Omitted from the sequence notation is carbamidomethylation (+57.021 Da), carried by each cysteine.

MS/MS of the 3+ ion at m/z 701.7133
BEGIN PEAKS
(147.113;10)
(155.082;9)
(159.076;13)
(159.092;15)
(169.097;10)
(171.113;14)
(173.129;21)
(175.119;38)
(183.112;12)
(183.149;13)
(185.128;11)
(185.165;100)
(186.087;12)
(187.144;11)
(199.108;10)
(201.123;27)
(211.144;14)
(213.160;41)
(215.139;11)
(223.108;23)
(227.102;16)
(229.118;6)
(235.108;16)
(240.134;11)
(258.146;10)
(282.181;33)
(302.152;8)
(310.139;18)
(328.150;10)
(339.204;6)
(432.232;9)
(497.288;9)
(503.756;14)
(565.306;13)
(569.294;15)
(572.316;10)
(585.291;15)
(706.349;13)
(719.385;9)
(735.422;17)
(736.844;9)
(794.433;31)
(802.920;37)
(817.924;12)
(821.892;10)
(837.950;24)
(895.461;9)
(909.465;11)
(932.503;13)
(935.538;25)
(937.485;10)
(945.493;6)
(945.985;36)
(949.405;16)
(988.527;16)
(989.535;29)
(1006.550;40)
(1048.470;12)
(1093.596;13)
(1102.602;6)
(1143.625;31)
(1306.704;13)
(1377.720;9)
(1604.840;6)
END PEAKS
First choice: LVTDSPLAYHAGQYISLVR [50%] / LVTDSPLAYHAGQYLSLVR [50%]
The sequence fits with Ile and with Leu.
Neutral mass: 2102.118 Da
Fragment ions (first sequence):
internal VT-28 173.129
y1 175.119
internal VT-18 183.112
internal PL-28 183.149
internal LA 185.128
a2 185.165
internal GQ 186.087
internal VT 201.123
internal PL 211.144
b2 213.160
internal AY 235.108
internal PLA 282.181
y10(2+) 572.316
y14(2+) 794.433
y15(2+) 837.950
y16(2+) 895.461
y8 935.538
y17-17(2+) 937.485
y17(2+) 945.985
y9-17 989.535
y10 1143.625
y11 1306.704
y12 1377.720

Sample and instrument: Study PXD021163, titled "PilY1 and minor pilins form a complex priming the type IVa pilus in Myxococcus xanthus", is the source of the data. Sample from Myxococcus xanthus DK 1622. Sample details: strain: DK1622 derivative. Digestion: trypsin. Instrument used: Q Exactive.